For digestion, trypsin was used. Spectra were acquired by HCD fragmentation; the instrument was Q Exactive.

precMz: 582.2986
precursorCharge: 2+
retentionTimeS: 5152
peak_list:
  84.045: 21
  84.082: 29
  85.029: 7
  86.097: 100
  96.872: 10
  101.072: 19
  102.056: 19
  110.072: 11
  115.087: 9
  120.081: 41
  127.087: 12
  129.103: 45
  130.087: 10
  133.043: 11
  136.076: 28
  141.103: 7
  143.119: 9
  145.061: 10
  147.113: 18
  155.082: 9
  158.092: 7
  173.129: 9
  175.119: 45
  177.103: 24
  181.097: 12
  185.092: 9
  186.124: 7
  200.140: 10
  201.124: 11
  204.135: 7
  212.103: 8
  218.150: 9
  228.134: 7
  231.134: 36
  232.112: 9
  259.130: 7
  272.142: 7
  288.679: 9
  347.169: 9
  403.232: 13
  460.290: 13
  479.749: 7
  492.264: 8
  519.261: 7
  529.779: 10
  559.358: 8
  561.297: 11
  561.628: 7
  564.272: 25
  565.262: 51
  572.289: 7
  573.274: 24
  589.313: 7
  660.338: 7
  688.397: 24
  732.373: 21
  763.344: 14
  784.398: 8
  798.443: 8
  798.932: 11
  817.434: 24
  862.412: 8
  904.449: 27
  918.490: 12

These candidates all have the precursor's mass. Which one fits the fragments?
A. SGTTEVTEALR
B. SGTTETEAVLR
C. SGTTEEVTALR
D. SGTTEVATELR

SGTTEEVTALR, candidate C.

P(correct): 0.99
Peak identities: 84.045 Imm-E-H2O; 86.097 Imm-L/I; 102.056 Imm-E; 145.061 b2; 158.092 y1-NH3; 175.119 y1; 460.290 y4; 529.779 y10-H2O^2+; 559.358 y5; 688.397 y6; 817.434 y7; 918.490 y8